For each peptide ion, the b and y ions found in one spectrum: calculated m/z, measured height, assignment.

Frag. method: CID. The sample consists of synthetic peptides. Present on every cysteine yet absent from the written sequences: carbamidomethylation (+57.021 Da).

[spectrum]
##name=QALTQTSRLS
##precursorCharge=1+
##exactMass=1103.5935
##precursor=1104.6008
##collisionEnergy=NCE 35
mz                  relative abundance  ion
===========================================================
999.558             10000               b9
886.474             6802                b8
792.421             600                 y7
905.505             600                 y8
462.267             400                 y4
563.315             400                 y5
691.373             400                 y6
976.542             400                 y9
414.235             200                 b4
730.373             200                 b7
643.341             100                 b6

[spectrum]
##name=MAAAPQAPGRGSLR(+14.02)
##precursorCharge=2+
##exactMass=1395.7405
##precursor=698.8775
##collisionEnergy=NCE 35
mz                  relative abundance  ion
===========================================================
526.802             10000               y10++
1208.620            4900                b13
274.122             4299                b3
1052.596            3101                y10
756.448             2500                y7
414.246             2200                y8++
641.308             2200                b7
562.320             2000                y11++
597.839             1899                y12++
570.270             1500                b6
951.483             1500                b10
446.272             1400                y4
633.357             1400                y13++
345.159             1100                b4
827.485             900                 y8
659.395             800                 y6
548.272             700                 b12++
378.727             600                 y7++
389.251             600                 y3
442.212             500                 b5
1095.536            500                 b12
602.373             300                 y5
738.360             300                 b8
955.543             300                 y9
203.085             200                 b2
302.219             200                 y2
476.245             200                 b10++
478.275             200                 y9++
1123.633            200                 y11
1008.504            100                 b11

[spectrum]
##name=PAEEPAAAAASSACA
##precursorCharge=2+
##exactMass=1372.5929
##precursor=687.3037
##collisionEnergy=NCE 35
mz                  relative abundance  ion
===========================================================
808.384             10000               b9
879.421             7900                b10
566.224             6802                y6
495.187             5200                y5
1124.522            4600                b13
737.346             4199                b8
637.261             4099                y7
666.309             3201                b7
966.453             2600                b11
250.086             2000                y2
708.298             1600                y8
408.155             1200                y4
1053.485            1200                b12
321.123             600                 y3
298.140             300                 b3
595.272             300                 b6
427.182             200                 b4
524.235             200                 b5
779.335             200                 y9
947.425             100                 y11
1076.468            100                 y12
1205.510            100                 y13

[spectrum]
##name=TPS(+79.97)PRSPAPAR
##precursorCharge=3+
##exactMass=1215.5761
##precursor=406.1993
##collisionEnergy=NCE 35
mz                  relative abundance  ion
===========================================================
426.246             10000               y8++
509.745             5364                y9++
343.209             4349                y3
199.108             4059                b2
558.271             3478                y10++
366.106             2174                b3
310.134             2029                b5++
511.299             2029                y5
437.695             1884                b8++
353.650             1449                b6++
598.331             1305                y6
175.119             870                 y1
377.720             870                 y7++
521.740             725                 b10++
172.108             580                 y3++
256.153             580                 y5++
299.669             580                 y6++
414.246             435                 y4
246.156             290                 y2
486.221             290                 b9++

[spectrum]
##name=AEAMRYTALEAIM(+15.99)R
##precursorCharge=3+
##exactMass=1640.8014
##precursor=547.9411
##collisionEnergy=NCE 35
mz                  relative abundance  ion
===========================================================
721.368             10000               y12++
504.253             9302                b9++
506.276             8101                y4
568.774             7798                b10++
604.292             7100                b11++
635.318             7100                y5
435.238             5698                y3
447.711             3201                b8++
894.414             3101                b8
660.834             3000                b12++
722.329             3000                b6
734.352             2600                b13++
748.402             2600                y6
374.705             2300                y6++
322.154             1801                y2
685.850             1801                y11++
412.192             1600                b7++
559.266             1500                b5
819.439             1000                y7
1007.498            900                 b9
175.119             800                 y1
403.165             800                 b4
620.329             800                 y10++
823.377             800                 b7
201.087             700                 b2
272.124             700                 b3
410.223             700                 y7++
318.163             500                 y5++
460.747             400                 y8++
785.889             300                 y13++
218.123             200                 y3++
253.641             200                 y4++
920.487             200                 y8
1136.541            200                 b10
1207.578            200                 b11
361.668             100                 b6++
542.279             100                 y9++

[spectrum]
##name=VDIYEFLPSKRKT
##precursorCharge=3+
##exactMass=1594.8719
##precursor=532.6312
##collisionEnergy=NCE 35
mz                  relative abundance  ion
===========================================================
634.854             10000               y10++
691.396             7798                y11++
748.909             5801                y12++
553.322             2100                y9++
215.103             1100                b2
328.187             500                 b3
358.724             400                 y6++
415.266             300                 y7++
716.441             200                 y6
491.250             100                 b4
738.914             100                 b12++

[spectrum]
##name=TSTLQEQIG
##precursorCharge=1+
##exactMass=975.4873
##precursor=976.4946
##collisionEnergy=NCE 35
mz                  relative abundance  ion
===========================================================
901.463             10000               b8
788.378             2700                b7
660.320             1000                b6
531.277             500                 b5
574.283             400                 y5
687.367             300                 y6

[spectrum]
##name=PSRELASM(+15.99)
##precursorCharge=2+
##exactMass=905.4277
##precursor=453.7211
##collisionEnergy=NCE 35
mz                  relative abundance  ion
===========================================================
741.389             10000               b7
654.357             9780                b6
166.053             9565                y1
566.249             9346                y5
253.085             6523                y2
583.320             4348                b5
324.122             2391                y3
341.193             1957                b3
437.206             1957                y4
371.198             1740                b7++
809.382             1305                y7
470.236             1087                b4
722.350             1087                y6
361.679             870                 y6++
185.092             652                 b2
327.682             435                 b6++
405.195             435                 y7++

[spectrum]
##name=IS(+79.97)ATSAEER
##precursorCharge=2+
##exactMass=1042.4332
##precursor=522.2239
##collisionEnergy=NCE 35
mz                  relative abundance  ion
===========================================================
504.241             10000               y4
591.273             6401                y5
763.358             5698                y7
304.162             5498                y2
692.321             4099                y6
453.174             3101                b4
433.204             2600                y3
465.682             2500                y8++
930.356             2200                y8
281.090             1899                b2
740.286             1000                b7
175.119             900                 y1
869.329             700                 b8
346.664             500                 y6++
540.207             400                 b5
352.127             300                 b3
382.183             200                 y7++
611.244             200                 b6
252.624             100                 y4++

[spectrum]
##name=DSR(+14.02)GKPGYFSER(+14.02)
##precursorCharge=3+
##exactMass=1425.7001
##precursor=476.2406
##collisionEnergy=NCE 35
mz                  relative abundance  ion
===========================================================
438.222             10000               b8++
435.211             1400                y7++
552.278             1100                y4
558.299             800                 b5
405.209             700                 y3
619.794             600                 b11++
189.135             300                 y1
511.756             300                 b9++
715.341             300                 y5
772.362             300                 y6
318.177             200                 y2
328.180             200                 b6++
356.690             200                 b7++
430.204             200                 b4
527.769             200                 y9++
373.183             100                 b3
555.272             100                 b10++
612.828             100                 y10++
869.415             100                 y7

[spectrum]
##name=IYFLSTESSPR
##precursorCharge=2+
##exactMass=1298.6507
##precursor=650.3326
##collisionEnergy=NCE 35
mz                  relative abundance  ion
===========================================================
763.358             10000               y7
1023.511            8901                y9
424.223             4800                b3
876.442             4399                y8
676.326             3799                y6
359.204             3501                y3
446.236             3501                y4
537.307             3401                b4
277.155             3101                b2
512.259             2600                y9++
575.278             2600                y5
272.172             2000                y2
941.461             1700                b8
854.429             1400                b7
624.339             1000                b5
1028.494            800                 b9
725.387             600                 b6
593.791             400                 y10++
1186.574            200                 y10

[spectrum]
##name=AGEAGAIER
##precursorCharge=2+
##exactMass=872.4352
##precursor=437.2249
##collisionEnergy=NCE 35
mz                  relative abundance  ion
===========================================================
545.304             10000               y5
616.341             5000                y6
329.146             4299                b4
417.246             3899                y3
258.108             2400                b3
304.162             2400                y2
488.283             2300                y4
373.196             1600                y7++
457.204             1500                b6
386.167             1000                b5
401.706             1000                y8++
570.288             1000                b7
175.119             600                 y1
129.066             500                 b2
699.331             500                 b8
745.384             500                 y7
802.405             300                 y8